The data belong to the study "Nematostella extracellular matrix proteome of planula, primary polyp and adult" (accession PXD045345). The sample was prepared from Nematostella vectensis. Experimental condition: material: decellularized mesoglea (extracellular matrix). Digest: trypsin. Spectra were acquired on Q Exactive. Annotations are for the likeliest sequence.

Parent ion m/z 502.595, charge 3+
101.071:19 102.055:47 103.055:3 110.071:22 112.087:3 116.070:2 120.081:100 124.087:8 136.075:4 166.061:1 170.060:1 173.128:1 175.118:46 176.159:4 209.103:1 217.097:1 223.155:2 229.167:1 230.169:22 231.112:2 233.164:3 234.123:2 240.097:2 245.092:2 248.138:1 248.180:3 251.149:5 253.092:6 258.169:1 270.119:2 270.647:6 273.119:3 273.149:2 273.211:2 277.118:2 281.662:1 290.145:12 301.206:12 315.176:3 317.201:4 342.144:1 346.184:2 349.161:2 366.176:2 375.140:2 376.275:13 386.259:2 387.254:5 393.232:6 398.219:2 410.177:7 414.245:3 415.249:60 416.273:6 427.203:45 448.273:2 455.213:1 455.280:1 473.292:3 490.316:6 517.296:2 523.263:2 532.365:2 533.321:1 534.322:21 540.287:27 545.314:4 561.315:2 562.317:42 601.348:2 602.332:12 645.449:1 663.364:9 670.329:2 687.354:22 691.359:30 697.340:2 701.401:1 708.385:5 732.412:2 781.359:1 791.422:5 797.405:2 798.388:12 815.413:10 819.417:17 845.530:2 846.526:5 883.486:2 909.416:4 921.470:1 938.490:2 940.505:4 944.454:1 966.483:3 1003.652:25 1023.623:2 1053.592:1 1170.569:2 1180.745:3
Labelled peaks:
175.118 y1 +R
290.145 y2 +D
427.203 y3 +H
540.287 y4 +L
270.647 y4++
687.354 y5 +F
815.413 y6 +Q
944.454 y7 +E
301.206 b1 +[TMT6plex]-A
415.249 b2 +N
562.317 b3 +F
691.359 b4 +E
819.417 b5 +Q
966.483 b6 +F
273.119 y2-NH3
410.177 y3-NH3
523.263 y4-NH3
670.329 y5-NH3
797.405 y6-H2O
798.388 y6-NH3
398.219 b2-NH3
273.211 a1
387.254 a2
534.322 a3
663.364 a4
791.422 a5
938.490 a6
223.155 LH-CO internal
251.149 LH internal
253.092 HD internal
277.118 FE internal
366.176 LHD internal
101.071 Imm-Q
102.055 Imm-E
110.071 Imm-H
112.087 Imm-R-NH3
120.081 Imm-F
230.169 whole tag
Likeliest peptide: [TMT6plex]-ANFEQFLHDR (99%)
Theoretical neutral mass: 1504.7626 Da | Explained intensity: 77% | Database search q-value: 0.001 | Protein: Large ribosomal subunit protein eL22 (NEMVEDRAFT_v1g124889, A7SNH4) | Organism: Nematostella vectensis | Measured neutral mass: 1504.763 Da | Specificity: one end was not made by the enzyme | Residues whose order the peaks leave open: none